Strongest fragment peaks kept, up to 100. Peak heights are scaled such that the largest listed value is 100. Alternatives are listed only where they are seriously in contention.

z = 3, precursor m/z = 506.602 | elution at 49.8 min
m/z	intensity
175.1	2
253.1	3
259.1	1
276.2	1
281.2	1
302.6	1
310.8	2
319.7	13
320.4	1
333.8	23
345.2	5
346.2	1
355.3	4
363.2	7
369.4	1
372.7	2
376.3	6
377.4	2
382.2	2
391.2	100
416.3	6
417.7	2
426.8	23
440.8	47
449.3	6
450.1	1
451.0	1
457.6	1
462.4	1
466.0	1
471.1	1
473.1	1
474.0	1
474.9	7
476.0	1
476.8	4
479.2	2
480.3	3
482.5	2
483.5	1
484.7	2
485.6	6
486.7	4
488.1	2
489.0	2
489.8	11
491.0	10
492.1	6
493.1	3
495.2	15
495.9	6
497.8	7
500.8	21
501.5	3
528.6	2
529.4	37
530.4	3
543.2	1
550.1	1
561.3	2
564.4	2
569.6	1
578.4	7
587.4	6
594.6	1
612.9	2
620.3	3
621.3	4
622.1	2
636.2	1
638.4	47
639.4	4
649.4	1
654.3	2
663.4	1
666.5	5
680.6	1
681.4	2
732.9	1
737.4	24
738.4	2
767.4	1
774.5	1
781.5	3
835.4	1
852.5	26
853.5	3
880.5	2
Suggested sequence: [+229.1629]-DALHDVQFSTR (confident, 99%)
Formula: C63[13C]4H105N18[15N]O21; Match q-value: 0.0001; Source protein: Phosphatidylinositol 4-phosphate 3-kinase C2 domain-containing subunit alpha (PIK3C2A, O00443); Location: 1016-1026
Peaks accounted for: b5++ 391.2, y5 638.4, b6++ 440.8, b3 529.4, y7 852.5, y6 737.4, y7++ 426.8, b4++ 333.8, parent-H2O+++ 500.8, y8++ 495.2, y5++ 319.7, y3 363.2, y10++ 587.4, b2 416.3, b4 666.5, y5 isotope 639.4, y7 isotope 853.5, b5 781.5, a3 501.5, y5-H2O 620.3, b3 isotope 530.4, y6 isotope 738.4

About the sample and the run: Sample organism: Homo sapiens. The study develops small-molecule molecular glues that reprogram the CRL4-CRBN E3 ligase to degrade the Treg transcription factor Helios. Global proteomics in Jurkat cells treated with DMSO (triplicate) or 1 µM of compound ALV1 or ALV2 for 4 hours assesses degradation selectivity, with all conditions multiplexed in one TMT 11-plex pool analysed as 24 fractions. Urea lysis, reduction/alkylation, methanol/chloroform precipitation, LysC/trypsin digestion, TMT 11-plex labelling, high-pH reversed-phase fractionation into 24 pooled fractions; nanoLC 190 min gradient on Orbitrap Fusion Lumos. Experimental condition: run type: fraction series; strain: Jurkat; material: cells; health: T-cell acute lymphoblastic leukemia cell line; time: 4 hours; tmt channels: vehicle (DMSO) x3, ALV1 1 µM, ALV2 1 µM; fraction: 19. Cleaved with trypsin. Which instrument and fragmentation? Orbitrap Fusion Lumos and CID. Low-resolution MS/MS; allow 0.5 m/z on fragment masses.